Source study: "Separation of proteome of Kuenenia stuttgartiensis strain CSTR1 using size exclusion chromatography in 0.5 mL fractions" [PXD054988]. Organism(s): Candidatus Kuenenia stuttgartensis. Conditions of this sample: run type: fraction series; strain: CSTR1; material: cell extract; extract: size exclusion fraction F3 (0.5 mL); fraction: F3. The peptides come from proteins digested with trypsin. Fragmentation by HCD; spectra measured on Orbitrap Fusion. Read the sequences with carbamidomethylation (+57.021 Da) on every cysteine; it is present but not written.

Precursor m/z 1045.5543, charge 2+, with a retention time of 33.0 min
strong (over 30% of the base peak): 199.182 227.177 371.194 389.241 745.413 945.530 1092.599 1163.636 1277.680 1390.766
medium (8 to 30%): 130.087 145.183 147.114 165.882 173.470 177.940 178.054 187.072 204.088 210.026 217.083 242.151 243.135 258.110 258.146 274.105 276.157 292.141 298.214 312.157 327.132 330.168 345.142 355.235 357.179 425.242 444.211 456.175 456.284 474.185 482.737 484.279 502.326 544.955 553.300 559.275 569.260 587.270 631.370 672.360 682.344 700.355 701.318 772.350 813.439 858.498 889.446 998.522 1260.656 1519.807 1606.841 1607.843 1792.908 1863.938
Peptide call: LIAGESEINAFSLNEILEK
Est. probability: 99%
Mods: none; Chemical formula: C93H152N22O32; Error: -0.1 ppm; Explained intensity: 81%; Bonds covered: 17 of 18; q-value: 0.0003; Observed mass: 2089.094 Da; Residues the ladder does not order: none
Peak identities: 147.114 -> y1 | 276.157 -> y2 | 389.241 -> y3 | 502.326 -> y4 | 631.370 -> y5 | 745.413 -> y6 | 858.498 -> y7 | 945.530 -> y8 | 1092.599 -> y9 | 1163.636 -> y10 | 1277.680 -> y11 | 1390.766 -> y12 | 1519.807 -> y13 | 1606.841 -> y14 | 1792.908 -> y16 | 1863.938 -> y17 | 227.177 -> b2 | 298.214 -> b3 | 355.235 -> b4 | 484.279 -> b5 | 700.355 -> b7 | 813.439 -> b8 | 998.522 -> b10 | 130.087 -> y1-17 | 258.146 -> y2-18 | 1260.656 -> y11-17 | 553.300 -> b6-18 | 682.344 -> b7-18 | 199.182 -> a2 | 456.284 -> a5 | 672.360 -> a7 | 187.072 -> int(GE) | 217.083 -> int(ES) | 242.151 -> int(IAG) | 243.135 -> int(EI) | 258.110 -> int(AGE) | 274.105 -> int(GES) | 312.157 -> int(SEI-18) | 330.168 -> int(SEI) | 345.142 -> int(AGES) | 357.179 -> int(EIN) | 371.194 -> int(IAGE) | 444.211 -> int(SEIN) | 1607.843 -> y14 13C